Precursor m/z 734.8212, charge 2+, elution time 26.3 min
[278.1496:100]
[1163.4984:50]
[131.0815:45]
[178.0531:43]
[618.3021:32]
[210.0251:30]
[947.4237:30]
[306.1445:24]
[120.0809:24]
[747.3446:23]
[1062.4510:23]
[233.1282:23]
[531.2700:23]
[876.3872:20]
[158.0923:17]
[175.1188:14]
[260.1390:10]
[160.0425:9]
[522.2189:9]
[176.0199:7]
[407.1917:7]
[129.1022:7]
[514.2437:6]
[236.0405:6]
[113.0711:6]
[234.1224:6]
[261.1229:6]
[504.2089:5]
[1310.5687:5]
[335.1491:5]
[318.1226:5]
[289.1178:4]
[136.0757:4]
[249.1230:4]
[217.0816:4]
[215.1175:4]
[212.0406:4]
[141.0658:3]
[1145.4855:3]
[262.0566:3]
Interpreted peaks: {"y1+ +R": 175.12, "y2+ +C[Carbamidomethyl]": 335.15, "y4+ +PV": 531.27, "y5+ +S": 618.30, "y6+ +E": 747.34, "y7+ +E": 876.39, "y8+ +A": 947.42, "y9+ +D": 1062.45, "y10+ +T": 1163.50, "y11+ +F": 1310.57, "b2+ +[Carbamidomethyl]-TF": 306.14, "b3+ +T": 407.19, "b4+ +D": 522.22, "y1-NH3+": 158.09, "y2-NH3+": 318.12, "y4-NH3+": 514.24, "y10-H2O+": 1145.49, "b4-H2O+": 504.21, "a1+": 131.08, "a2+": 278.15, "int TD": 217.08, "int FT": 249.12, "immonium F": 120.08}
Putative peptide: [Carbamidomethyl]-TFTDAEESPVC[Carbamidomethyl]R (about even)

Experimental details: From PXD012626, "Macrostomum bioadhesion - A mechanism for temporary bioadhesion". Species: Macrostomum lignano. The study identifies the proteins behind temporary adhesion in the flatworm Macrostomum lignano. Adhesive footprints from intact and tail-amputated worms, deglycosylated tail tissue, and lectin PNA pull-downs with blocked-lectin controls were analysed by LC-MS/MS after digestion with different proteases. Conditions of this sample: strain: DV1; material: adhesive footprints. The protein sample was treated with trypsin for digestion. Measured on Q Exactive (HCD).